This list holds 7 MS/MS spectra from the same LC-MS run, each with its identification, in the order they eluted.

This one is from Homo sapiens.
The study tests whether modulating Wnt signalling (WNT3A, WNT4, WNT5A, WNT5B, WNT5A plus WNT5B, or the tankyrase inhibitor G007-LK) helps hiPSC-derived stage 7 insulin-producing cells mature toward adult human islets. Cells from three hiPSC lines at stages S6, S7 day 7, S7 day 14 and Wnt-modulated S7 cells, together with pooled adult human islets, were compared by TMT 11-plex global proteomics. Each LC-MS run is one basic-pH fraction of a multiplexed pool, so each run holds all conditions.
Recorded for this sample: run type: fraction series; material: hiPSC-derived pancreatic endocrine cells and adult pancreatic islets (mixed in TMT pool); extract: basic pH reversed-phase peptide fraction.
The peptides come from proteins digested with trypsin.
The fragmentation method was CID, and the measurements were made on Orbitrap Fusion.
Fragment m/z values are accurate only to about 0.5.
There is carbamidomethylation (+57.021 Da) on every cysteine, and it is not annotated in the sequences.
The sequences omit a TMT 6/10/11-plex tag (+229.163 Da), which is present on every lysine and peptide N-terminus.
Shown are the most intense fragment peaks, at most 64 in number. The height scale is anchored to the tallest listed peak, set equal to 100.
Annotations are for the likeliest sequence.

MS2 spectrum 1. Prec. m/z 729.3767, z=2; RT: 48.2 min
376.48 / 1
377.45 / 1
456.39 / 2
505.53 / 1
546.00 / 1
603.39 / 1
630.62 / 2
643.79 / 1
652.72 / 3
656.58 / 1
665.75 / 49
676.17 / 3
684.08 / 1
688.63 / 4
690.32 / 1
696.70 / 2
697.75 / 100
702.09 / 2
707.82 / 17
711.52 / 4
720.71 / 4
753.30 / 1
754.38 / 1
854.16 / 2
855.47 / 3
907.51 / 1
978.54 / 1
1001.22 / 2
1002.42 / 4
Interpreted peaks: nothing assigned
Peptide: FGM[+15.9949]AAALAGTM[+15.9949]R
Estimated confidence: high, 90%
Runners-up: none found
Mods: oxidation on M3 and oxidation on M11
Calculated monoisotopic mass: 1456.7369 Da
Matched intensity: 0%
Protein: Very long-chain specific acyl-CoA dehydrogenase, mitochondrial (ACADVL, P49748)

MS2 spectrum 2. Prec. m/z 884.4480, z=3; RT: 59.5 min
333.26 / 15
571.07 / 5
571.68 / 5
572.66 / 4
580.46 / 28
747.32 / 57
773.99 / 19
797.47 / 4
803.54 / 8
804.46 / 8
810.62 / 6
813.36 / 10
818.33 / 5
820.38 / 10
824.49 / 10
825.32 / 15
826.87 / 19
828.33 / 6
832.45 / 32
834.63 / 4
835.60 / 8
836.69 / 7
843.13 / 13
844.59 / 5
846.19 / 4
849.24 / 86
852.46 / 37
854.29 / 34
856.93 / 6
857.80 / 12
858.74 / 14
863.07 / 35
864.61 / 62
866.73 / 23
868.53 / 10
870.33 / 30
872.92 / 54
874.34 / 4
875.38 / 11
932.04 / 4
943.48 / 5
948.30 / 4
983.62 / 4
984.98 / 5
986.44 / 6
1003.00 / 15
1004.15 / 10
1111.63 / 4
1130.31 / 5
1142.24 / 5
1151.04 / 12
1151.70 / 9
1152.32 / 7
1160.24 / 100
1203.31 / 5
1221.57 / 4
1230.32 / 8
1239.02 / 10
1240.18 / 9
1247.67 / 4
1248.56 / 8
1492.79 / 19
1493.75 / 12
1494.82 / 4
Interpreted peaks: 333.26 = y3; 835.60 = y8; 580.46 = y11²⁺; 852.46 = y16²⁺; 1492.79 = b12; 747.32 = b12²⁺; 825.32 = b13²⁺; 1160.24 = b20²⁺; 773.99 = b20³⁺; 1239.02 = b22²⁺; 826.87 = b22³⁺; 818.33 = y8-NH3; 986.44 = y10-NH3; 864.61 = b14-H2O²⁺; 1151.04 = b20-H2O²⁺; 1230.32 = b22-H2O²⁺; 1493.75 = b12 iso1
Peptide: FGTLGSRPGQFDRPAGVACDASR
Estimated confidence: high, 90%
Runners-up: none found
Mods: only the fixed ones
Calculated monoisotopic mass: 2650.3237 Da
Matched intensity: 43%
Protein: E3 ubiquitin-protein ligase TRIM71 (TRIM71, Q2Q1W2)

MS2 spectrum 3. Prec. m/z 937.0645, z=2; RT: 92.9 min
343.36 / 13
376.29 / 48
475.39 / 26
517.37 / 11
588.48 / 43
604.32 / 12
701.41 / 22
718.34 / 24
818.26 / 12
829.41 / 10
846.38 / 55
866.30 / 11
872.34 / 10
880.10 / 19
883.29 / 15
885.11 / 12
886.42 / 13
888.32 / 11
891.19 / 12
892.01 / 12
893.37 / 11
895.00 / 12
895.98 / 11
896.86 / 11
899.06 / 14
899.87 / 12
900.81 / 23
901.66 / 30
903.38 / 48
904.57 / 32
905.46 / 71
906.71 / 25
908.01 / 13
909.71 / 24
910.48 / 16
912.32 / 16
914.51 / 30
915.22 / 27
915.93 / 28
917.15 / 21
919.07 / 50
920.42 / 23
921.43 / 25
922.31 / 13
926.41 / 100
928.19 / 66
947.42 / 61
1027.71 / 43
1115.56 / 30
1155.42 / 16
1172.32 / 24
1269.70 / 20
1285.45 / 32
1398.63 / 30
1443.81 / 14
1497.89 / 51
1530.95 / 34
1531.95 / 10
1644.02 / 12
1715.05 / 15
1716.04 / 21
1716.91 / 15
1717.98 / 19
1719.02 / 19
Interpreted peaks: 376.29 = y1; 475.39 = y2; 588.48 = y3; 926.41 = y6; 1027.71 = y7; 1269.70 = y9; 1443.81 = y11; 1530.95 = y12; 343.36 = b1; 517.37 = b3; 604.32 = b4; 718.34 = b5; 846.38 = b6; 947.42 = b7; 1285.45 = b10; 1398.63 = b11; 1497.89 = b12; 701.41 = y4 or b5-NH3; 829.41 = y5 or b6-NH3; 1155.42 = b9-NH3 or y8; 928.19 = parent-H2O²⁺; 1531.95 = y12 iso1
Peptide: ISSSNQTPQILVK
Estimated confidence: very high, 99%
Runners-up: none found
Mods: only the fixed ones
Calculated monoisotopic mass: 1872.1086 Da
Matched intensity: 46%
Protein: A-kinase anchor protein 9 (AKAP9, Q99996)

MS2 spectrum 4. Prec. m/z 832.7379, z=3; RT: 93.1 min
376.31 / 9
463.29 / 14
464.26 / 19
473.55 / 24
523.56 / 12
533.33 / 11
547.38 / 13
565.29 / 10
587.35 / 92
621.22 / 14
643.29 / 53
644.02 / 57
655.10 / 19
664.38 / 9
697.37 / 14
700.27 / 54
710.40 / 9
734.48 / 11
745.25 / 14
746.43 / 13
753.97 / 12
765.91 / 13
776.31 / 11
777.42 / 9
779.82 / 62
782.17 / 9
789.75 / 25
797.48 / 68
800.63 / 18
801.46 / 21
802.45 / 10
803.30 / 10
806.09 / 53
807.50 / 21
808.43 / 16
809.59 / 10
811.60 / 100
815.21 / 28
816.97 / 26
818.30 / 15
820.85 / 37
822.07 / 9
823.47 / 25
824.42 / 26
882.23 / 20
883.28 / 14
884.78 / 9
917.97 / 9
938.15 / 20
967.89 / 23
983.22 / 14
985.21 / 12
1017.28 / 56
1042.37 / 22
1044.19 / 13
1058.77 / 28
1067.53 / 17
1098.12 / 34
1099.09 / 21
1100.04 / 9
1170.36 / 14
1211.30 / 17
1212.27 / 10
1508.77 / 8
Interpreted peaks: 710.40 = y6; 938.15 = y8; 1098.12 = y9; 1211.30 = y10; 776.31 = y13²⁺; 1044.19 = b8; 643.29 = b10²⁺; 779.82 = b12²⁺; 1017.28 = b16²⁺; 1067.53 = b17²⁺; 884.78 = b14-H2O²⁺; 803.30 = a5; 700.27 = b4 or b11²⁺; 824.42 = y7 or y15-H2O²⁺; 1099.09 = y9 iso1; 1212.27 = y10 iso1
Peptide: AFHDMGGVQLICNNM[+15.9949]VTSTR
Estimated confidence: very high, 99%
Runners-up: none found
Mods: oxidation on M15
Calculated monoisotopic mass: 2495.1922 Da
Matched intensity: 29%
Protein: Dual E2 ubiquitin-conjugating enzyme/E3 ubiquitin-protein ligase BIRC6 (BIRC6, Q9NR09)

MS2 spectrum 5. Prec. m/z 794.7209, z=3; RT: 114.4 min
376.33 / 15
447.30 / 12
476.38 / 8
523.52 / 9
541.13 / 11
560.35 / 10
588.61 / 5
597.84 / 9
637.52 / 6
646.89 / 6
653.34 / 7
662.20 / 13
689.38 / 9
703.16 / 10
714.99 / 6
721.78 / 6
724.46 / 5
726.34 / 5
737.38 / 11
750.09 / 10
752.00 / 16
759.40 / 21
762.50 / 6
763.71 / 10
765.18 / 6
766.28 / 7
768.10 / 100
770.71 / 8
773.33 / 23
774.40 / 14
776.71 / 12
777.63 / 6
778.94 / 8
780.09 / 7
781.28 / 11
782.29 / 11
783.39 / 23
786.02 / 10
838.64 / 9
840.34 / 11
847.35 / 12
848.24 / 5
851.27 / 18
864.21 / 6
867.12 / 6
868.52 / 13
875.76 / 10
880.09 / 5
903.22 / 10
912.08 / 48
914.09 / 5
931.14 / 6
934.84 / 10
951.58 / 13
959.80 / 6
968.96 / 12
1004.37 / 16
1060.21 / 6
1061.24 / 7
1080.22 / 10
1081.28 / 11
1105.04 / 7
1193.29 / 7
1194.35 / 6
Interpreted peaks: 376.33 = y3; 447.30 = y4; 560.35 = y5; 689.38 = y6; 752.00 = y13²⁺; 653.34 = b3; 766.28 = b4; 951.58 = b6; 662.20 = b9²⁺; 726.34 = b10²⁺; 783.39 = b11²⁺; 847.35 = b12²⁺; 912.08 = b13²⁺; 968.96 = b14²⁺; 1004.37 = b15²⁺; 1061.24 = b16²⁺; 838.64 = b12-H2O²⁺; 903.22 = b13-H2O²⁺
Peptide: FEM[+15.9949]LNAELEENQELANSR
Estimated confidence: high, 90%
Runners-up: none found
Mods: oxidation on M3
Calculated monoisotopic mass: 2381.1372 Da
Matched intensity: 33%
Protein: E3 ubiquitin-protein ligase BRE1B (RNF40, O75150)

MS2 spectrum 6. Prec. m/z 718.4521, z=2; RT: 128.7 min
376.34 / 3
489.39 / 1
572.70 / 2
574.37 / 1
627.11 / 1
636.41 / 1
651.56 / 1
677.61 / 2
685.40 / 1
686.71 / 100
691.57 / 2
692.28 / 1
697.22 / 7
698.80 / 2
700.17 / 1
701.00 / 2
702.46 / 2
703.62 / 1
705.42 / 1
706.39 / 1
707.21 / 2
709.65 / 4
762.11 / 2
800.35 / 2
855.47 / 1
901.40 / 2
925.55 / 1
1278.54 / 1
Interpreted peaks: 376.34 = y1; 489.39 = y2; 636.41 = y3; 574.37 = b4; 709.65 = parent-H2O²⁺
Peptide: GSSLLLM[+15.9949]LK
Estimated confidence: high, 90%
Runners-up: none found
Mods: oxidation on M7
Calculated monoisotopic mass: 1434.8886 Da
Matched intensity: 7%
Protein: Leucyl-cystinyl aminopeptidase (LNPEP, Q9UIQ6)

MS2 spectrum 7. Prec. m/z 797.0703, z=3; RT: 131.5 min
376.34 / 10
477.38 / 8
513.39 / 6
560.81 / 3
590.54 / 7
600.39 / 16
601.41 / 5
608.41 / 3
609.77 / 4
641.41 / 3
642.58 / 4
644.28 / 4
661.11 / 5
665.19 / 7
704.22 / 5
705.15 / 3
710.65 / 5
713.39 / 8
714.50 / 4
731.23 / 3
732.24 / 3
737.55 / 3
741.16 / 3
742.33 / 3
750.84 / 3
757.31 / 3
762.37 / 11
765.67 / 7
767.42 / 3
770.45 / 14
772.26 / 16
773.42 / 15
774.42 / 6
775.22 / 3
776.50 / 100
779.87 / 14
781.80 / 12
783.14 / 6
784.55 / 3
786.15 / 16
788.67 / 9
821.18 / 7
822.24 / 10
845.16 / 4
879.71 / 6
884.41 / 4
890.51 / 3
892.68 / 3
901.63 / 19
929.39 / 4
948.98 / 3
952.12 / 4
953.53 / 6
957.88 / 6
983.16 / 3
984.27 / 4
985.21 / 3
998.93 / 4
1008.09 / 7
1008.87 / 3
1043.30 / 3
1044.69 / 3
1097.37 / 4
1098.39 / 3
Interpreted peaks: 376.34 = y1; 513.39 = y2; 600.39 = y3; 713.39 = y4; 601.41 = y3 iso1; 714.50 = y4 iso1
Peptide: TFQM[+15.9949]DDYSLCGLISHK
Estimated confidence: high, 90%
Runners-up: none found
Mods: oxidation on M4
Calculated monoisotopic mass: 2388.1859 Da
Matched intensity: 10%
Protein: von Willebrand factor A domain-containing protein 5A (VWA5A, O00534)